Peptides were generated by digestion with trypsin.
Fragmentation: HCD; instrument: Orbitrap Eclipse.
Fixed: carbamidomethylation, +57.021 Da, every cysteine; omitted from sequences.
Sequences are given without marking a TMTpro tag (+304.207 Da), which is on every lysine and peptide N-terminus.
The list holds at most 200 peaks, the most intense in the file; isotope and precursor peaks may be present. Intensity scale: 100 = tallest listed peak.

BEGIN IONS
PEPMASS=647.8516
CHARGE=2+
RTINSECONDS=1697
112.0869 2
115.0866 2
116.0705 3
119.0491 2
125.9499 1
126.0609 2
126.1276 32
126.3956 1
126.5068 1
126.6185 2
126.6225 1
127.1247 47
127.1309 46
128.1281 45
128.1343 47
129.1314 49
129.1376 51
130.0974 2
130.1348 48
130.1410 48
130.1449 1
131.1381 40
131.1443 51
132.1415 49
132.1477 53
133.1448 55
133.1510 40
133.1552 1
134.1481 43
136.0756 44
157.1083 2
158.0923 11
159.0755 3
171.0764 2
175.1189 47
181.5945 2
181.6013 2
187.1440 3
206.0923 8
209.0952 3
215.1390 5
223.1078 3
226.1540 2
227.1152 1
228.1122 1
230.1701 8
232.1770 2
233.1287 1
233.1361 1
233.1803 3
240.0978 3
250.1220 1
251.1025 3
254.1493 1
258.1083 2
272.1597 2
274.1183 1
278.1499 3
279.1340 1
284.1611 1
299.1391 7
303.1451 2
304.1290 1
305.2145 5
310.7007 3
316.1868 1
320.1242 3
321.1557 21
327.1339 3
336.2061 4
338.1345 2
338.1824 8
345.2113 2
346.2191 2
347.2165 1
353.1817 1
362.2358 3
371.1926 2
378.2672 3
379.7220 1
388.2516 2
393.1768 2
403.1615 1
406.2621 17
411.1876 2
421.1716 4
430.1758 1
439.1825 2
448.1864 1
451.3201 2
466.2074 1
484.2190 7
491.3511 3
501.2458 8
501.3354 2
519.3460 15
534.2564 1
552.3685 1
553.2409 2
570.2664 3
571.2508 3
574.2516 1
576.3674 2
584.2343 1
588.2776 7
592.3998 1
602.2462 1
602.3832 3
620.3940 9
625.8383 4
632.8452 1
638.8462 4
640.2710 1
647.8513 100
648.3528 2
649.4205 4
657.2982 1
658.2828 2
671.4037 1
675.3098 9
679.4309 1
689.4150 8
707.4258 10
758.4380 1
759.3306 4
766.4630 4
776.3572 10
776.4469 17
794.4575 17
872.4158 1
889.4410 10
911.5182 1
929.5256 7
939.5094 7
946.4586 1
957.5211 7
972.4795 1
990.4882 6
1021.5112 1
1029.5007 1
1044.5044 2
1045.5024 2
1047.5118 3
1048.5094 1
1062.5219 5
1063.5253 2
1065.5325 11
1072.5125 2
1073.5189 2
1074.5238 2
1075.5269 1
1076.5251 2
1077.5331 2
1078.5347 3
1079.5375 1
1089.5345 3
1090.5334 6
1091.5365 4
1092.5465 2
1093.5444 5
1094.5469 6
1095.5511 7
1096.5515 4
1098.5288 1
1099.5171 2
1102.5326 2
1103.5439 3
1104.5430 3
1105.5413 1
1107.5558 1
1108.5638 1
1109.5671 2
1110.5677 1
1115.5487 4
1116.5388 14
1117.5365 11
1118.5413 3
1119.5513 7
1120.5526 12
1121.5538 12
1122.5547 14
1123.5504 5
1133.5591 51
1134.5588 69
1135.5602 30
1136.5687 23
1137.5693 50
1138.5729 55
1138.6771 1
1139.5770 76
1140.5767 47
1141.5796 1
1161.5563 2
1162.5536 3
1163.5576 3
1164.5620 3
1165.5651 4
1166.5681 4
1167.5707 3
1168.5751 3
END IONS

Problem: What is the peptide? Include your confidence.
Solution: TITSSYYR
Probability correct: 99%

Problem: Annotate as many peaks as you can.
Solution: 175.12 y1+, 338.18 y2+, 501.25 y3+, 588.28 y4+, 675.31 y5+, 776.36 y6+, 889.44 y7+, 406.26 b1+, 519.35 b2+, 620.39 b3+, 707.43 b4+, 794.46 b5+, 957.52 b6+, 157.11 y1-H2O+, 158.09 y1-NH3+, 321.16 y2-NH3+, 484.22 y3-NH3+, 570.27 y4-H2O+, 571.25 y4-NH3+, 657.30 y5-H2O+, 658.28 y5-NH3+, 759.33 y6-NH3+, 872.42 y7-NH3+, 501.34 b2-H2O+, 602.38 b3-H2O+, 689.42 b4-H2O+, 776.45 b5-H2O+, 939.51 b6-H2O+, 378.27 a1+, 491.35 a2+, 592.40 a3+, 679.43 a4+, 766.46 a5+, 929.53 a6+, 638.85 prec-H2O++, 647.85 prec++, 320.12 internal SSY-H2O, 338.13 internal SSY, 439.18 internal TSSY, 112.09 Imm-R-NH3, 136.08 Imm-Y, 305.21 whole tag, 126.13 tag reporter, 127.12 tag reporter, 127.13 tag reporter, 128.13 tag reporter, 128.13 tag reporter, 129.13 tag reporter, 129.14 tag reporter, 130.13 tag reporter, 130.14 tag reporter, 130.14 tag reporter, 131.14 tag reporter, 131.14 tag reporter, 132.14 tag reporter, 132.15 tag reporter, 133.14 tag reporter, 133.15 tag reporter, 133.16 tag reporter, 134.15 tag reporter, 648.35 prec++ M+1

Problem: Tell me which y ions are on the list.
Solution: y1, y2, y3, y4, y5, y6 and y7.

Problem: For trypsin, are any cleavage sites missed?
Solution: Missed sites: 0.

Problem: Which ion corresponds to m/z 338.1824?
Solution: mz=338.1824; ion=y2+; description=the last 2 residues (YR), charge 1+